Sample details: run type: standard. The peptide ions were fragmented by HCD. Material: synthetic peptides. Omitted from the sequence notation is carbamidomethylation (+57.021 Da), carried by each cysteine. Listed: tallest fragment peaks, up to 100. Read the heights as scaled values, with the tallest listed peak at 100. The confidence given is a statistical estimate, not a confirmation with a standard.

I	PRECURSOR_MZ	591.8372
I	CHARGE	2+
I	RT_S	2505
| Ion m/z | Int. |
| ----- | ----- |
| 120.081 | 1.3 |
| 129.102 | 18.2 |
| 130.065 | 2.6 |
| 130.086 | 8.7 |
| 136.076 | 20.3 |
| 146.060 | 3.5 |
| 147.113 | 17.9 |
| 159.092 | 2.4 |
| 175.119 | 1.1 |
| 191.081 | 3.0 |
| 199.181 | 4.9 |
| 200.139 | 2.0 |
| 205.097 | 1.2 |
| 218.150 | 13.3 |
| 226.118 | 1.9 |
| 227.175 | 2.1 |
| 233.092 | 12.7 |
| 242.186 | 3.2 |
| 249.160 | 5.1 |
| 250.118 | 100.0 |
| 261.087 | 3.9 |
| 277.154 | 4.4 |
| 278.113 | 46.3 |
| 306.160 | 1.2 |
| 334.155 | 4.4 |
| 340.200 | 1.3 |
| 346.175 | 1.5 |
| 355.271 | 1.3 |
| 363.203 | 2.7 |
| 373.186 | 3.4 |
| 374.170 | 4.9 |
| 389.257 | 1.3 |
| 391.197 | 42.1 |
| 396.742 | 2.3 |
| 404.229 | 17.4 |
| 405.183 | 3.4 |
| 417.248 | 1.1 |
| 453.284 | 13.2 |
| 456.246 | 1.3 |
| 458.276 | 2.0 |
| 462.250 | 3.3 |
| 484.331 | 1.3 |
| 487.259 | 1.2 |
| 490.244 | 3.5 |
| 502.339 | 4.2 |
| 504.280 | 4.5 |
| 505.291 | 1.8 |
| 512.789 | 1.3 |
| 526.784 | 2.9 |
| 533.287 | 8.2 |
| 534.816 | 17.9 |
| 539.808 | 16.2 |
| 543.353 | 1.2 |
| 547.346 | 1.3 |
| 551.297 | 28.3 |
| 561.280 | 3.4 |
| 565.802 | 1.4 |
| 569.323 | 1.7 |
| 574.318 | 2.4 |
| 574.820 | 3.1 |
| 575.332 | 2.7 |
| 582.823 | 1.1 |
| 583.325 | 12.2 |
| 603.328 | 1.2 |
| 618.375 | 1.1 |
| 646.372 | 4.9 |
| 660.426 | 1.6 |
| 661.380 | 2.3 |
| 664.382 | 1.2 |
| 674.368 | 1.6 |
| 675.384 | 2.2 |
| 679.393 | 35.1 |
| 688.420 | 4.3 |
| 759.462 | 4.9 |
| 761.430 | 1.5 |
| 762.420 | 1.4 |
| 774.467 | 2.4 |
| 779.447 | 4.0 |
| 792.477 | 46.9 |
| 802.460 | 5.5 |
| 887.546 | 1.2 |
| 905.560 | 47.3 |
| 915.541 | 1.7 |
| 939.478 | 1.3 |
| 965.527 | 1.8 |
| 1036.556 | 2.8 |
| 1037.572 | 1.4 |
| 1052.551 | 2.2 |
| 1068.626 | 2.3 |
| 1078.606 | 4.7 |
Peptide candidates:
  NYLIKFWAK (secure, 99%)
Modifications: none
Chemical formula: C60H87N13O12
Error: +0.1 ppm
Share of listed intensity explained: 82%
Backbone bonds with an ion: 8 of 8
Precursor neutral mass: 1181.660 Da
Stretches of unproven order: none
Fragment annotation: 120.08 -> imm(F), 129.10 -> y1-H2O+, 130.09 -> y1-NH3+, 136.08 -> imm(Y), 147.11 -> y1+, 159.09 -> imm(W), 199.18 -> LI-CO internal, 200.14 -> y2-H2O+, 218.15 -> y2+, 227.18 -> LI internal, 242.19 -> IK internal, 249.16 -> YL-CO internal, 250.12 -> a2+, 261.09 -> b2-NH3+, 277.15 -> YL internal, 278.11 -> b2+, 306.16 -> FW-CO internal, 334.16 -> FW internal, 340.20 -> y5++, 355.27 -> LIK internal, 363.20 -> a3+, 373.19 -> b3-H2O+, 374.17 -> b3-NH3+, 389.26 -> IKF internal, 391.20 -> b3+, 396.74 -> y6++, 404.23 -> y3+, 453.28 -> y7++, 462.25 -> KFW internal, 487.26 -> b4-NH3+, 502.34 -> LIKF internal, 504.28 -> b4+, 533.29 -> y4-H2O+, 534.82 -> y8++, 551.30 -> y4+, 575.33 -> IKFW internal, 583.33 -> precursor-NH3++, 679.39 -> y5+, 761.43 -> b6-H2O+, 762.42 -> b6-NH3+, 779.45 -> b6+, 792.48 -> y6+, 905.56 -> y7+, 965.53 -> b7+, 1036.56 -> b8+, 1068.63 -> y8+